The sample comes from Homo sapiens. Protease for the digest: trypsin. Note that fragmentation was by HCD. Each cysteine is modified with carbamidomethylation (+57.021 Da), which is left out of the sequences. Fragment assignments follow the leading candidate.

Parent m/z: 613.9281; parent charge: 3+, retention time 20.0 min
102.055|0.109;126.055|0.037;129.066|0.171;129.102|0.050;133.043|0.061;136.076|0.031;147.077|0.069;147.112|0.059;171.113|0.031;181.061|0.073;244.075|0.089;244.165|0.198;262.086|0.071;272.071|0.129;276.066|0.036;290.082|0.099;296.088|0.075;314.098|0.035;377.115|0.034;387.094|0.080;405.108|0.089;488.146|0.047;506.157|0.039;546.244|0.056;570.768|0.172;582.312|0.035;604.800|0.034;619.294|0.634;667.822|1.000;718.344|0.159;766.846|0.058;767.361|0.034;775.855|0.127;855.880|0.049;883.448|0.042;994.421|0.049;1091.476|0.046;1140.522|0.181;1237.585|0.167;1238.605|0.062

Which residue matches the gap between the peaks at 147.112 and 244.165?
The gap amounts to 97.053; the matching residue is proline (P) at residue mass 97.053.

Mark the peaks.
102.055 a1 | 129.102 y1-H2O | 133.043 imm C(cam) | 147.112 y1 | 244.165 y2 | 262.086 a2 | 272.071 b2-H2O | 276.066 internal-CD | 290.082 b2 | 377.115 a3 | 387.094 b3-H2O | 405.108 b3 | 488.146 b4-H2O | 506.157 b4 | 570.768 y9^2+ | 619.294 y10^2+ | 667.822 y11^2+ | 718.344 y12^2+ | 766.846 y13-H2O^2+ | 775.855 y13^2+ | 855.880 y14^2+ | 883.448 y7 | 1140.522 y9 | 1237.585 y10

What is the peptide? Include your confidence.
[Acetyl]-SCDTPPPCPRCPEPK, 99%